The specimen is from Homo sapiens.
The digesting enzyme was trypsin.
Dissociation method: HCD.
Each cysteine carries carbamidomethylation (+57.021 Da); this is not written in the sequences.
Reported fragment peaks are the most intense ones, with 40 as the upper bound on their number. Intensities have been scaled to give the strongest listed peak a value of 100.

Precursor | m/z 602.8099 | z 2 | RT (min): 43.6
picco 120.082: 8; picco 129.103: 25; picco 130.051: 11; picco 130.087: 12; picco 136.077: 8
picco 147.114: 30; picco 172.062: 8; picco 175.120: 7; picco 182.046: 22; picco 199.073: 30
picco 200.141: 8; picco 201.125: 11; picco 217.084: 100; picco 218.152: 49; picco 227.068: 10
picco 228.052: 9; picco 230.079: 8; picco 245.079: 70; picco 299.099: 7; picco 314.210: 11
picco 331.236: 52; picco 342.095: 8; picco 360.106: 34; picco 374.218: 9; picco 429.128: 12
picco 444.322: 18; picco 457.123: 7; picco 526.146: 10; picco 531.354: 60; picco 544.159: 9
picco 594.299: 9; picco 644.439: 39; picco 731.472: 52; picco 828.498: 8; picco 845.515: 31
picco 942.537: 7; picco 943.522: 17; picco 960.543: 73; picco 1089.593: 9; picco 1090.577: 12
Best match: N[Deamidated]EDNSLSILAK
Confidence: very high, 99%
Other contenders: nothing close
Mods: deamidation on N1
Share of listed intensity explained: 84%
Cleavages seen: 10 of 10
Protein: Cadherin-8 (CDH8, P55286)
Neutral mass: 1203.605 Da
Order taken from the database: none
Peak assignments:
picco 120.082: 8 "unknown"; picco 129.103: 25 "y1-H2O"; picco 130.051: 11 "unknown"; picco 130.087: 12 "y1-NH3"; picco 136.077: 8 "unknown"
picco 147.114: 30 "y1"; picco 172.062: 8 "unknown"; picco 175.120: 7 "unknown"; picco 182.046: 22 "unknown"; picco 199.073: 30 "unknown"
picco 200.141: 8 "y2-H2O"; picco 201.125: 11 "y2-NH3"; picco 217.084: 100 "a2"; picco 218.152: 49 "y2"; picco 227.068: 10 "b2-H2O"
picco 228.052: 9 "b2-NH3"; picco 230.079: 8 "int(DN)"; picco 245.079: 70 "b2"; picco 299.099: 7 "unknown"; picco 314.210: 11 "y3-NH3"
picco 331.236: 52 "y3"; picco 342.095: 8 "b3-H2O"; picco 360.106: 34 "b3"; picco 374.218: 9 "unknown"; picco 429.128: 12 "unknown"
picco 444.322: 18 "y4"; picco 457.123: 7 "b4-NH3"; picco 526.146: 10 "unknown"; picco 531.354: 60 "y5"; picco 544.159: 9 "b5-NH3"
picco 594.299: 9 "precursor-NH3++"; picco 644.439: 39 "y6"; picco 731.472: 52 "y7"; picco 828.498: 8 "unknown"; picco 845.515: 31 "y8"
picco 942.537: 7 "y9-H2O"; picco 943.522: 17 "y9-NH3"; picco 960.543: 73 "y9"; picco 1089.593: 9 "y10"; picco 1090.577: 12 "unknown"